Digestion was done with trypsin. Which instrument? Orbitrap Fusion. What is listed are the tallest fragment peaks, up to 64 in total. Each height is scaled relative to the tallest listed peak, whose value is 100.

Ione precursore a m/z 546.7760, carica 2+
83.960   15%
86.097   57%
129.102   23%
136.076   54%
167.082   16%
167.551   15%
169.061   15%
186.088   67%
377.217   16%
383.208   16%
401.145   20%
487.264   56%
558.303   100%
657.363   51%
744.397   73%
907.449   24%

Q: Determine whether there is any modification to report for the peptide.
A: No modification to report.

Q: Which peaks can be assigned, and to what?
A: immonium Y = 136.076 | b2-17 = 169.061 | b2 = 186.088 | y3-17 = 383.208 | y4 = 487.264 | y5 = 558.303 | y6 = 657.363 | y7 = 744.397 | y8 = 907.449

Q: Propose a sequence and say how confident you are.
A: ANYSVASPQR
P(correct): 99%
Lower-ranked matches: none found

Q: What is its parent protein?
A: Plastid lipid-associated protein/fibrillin conserved domain-containing protein (CHLRE_03g188700v5, A0A2K3DY88), residues 170 to 179.

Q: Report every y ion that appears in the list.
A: y4, y5, y6, y7 and y8.

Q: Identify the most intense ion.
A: At m/z 558.303: y5, corresponding to the last 5 residues (ASPQR), charge 1+.

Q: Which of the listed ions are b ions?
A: b2.